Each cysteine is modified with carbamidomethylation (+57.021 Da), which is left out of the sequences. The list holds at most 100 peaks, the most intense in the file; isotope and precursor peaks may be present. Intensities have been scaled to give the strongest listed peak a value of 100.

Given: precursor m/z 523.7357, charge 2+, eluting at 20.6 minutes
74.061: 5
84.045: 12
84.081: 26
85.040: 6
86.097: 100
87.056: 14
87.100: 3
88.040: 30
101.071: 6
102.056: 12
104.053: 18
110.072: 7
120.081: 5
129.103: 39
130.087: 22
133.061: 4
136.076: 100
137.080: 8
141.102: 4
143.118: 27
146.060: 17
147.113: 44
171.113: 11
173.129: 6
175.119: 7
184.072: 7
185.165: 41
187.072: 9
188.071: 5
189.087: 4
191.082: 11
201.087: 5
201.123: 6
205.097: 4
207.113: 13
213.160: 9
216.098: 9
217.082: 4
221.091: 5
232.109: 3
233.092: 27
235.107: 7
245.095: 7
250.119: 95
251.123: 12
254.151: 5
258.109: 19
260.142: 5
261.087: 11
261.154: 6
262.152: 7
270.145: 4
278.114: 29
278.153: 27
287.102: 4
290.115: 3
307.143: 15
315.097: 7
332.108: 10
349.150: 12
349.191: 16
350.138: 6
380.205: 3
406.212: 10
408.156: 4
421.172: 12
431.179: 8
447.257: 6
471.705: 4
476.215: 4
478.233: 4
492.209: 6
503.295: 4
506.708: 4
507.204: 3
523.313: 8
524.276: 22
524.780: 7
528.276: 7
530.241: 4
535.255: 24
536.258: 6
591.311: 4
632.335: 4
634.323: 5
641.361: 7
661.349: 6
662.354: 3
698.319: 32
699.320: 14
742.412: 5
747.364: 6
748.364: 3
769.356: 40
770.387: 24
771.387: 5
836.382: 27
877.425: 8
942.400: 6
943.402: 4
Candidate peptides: {"NYAYGEAMK": "firm, 99%"}
Modified residues: none | Elemental formula: C46H67N11O15S | Theoretical neutral mass: 1045.4539 Da | Mass error: +2.8 ppm | Neutral mass: 1045.457 Da | Stretches of unproven order: N1-Y2
Annotation:
84.045 imm(E-H2O)
84.081 imm(K-NH3)
87.056 a1
102.056 imm(E)
104.053 imm(M)
129.103 y1-H2O
130.087 y1-NH3
136.076 imm(Y)
137.080 imm(Y)+i
147.113 y1
250.119 a2
251.123 a2+i
258.109 internal-GEA
260.142 y2-H2O
261.087 b2-NH3
278.114 b2
278.153 y2
349.150 b3
349.191 y3
350.138 internal-YGE
421.172 internal-AYGE
478.233 y4
535.255 y5
536.258 y5+i
698.319 y6
699.320 y6+i
769.356 y7

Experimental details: Protease for the digest: trypsin. Spectra were acquired by HCD fragmentation.